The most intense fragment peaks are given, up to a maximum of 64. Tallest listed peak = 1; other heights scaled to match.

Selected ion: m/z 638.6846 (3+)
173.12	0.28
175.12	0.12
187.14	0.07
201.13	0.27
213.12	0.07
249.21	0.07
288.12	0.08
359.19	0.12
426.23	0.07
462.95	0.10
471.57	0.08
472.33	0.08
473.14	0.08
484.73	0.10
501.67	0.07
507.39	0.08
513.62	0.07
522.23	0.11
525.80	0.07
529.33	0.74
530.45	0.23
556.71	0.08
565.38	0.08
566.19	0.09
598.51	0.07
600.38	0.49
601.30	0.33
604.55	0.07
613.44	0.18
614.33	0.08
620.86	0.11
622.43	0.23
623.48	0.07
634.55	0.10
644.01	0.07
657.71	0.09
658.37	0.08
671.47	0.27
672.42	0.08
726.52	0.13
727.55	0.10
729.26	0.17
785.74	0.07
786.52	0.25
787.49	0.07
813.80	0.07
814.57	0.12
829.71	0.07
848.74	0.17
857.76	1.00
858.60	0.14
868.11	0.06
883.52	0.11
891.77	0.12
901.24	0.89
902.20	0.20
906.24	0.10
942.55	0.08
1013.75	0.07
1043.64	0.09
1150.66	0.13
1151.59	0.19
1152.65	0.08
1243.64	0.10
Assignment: LSSGLRVGTAADDAAGLAIR 99%
PTMs: none; Molecular formula: C80H140N26O28; Error: -0.6 ppm; Share of listed intensity explained: 64%; Bonds covered: 13 of 19; Taxon: Nitratidesulfovibrio vulgaris; Precursor neutral mass: 1913.032 Da; Order not shown by the fragments: S3-L5, R6-T9, A18-I19
Peaks accounted for: y1+ at 175.12; y3+ at 359.19; y4+ at 472.33; y5+ at 529.33; y6+ at 600.38; y7+ at 671.47; y8+ at 786.52; y11+ at 1043.64; y11++ at 522.23; y15++ at 729.26; y18++ at 857.76; y19++ at 901.24; b2+ at 201.13; b10+ at 942.55; b10++ at 471.57; b11+ at 1013.75; b11++ at 507.39; b13+ at 1243.64; b13++ at 622.43; b14++ at 657.71; y9-H2O+ at 883.52; b10-H2O++ at 462.95; b13-H2O++ at 613.44; a2+ at 173.12; b3+ or y2+ at 288.12; y5+ iso1 at 530.45; y7+ iso1 at 672.42; y8+ iso1 at 787.49

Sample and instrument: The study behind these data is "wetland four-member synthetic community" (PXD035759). Sample details: organism: Ruminiclostridium cellulolyticum + Desulfovibrio vulgaris + Methanospirillum hungatei + Methanosaeta concilii; strain: H10 + Hildenborough + JF-1 + GP6; material: cells (quad-culture cell pellet); medium: modified VM medium with 10 g/L cellulose. The peptides result from digestion with trypsin. How were the spectra acquired? On LTQ Orbitrap Elite, using HCD. Fragment tolerance: 0.5 m/z.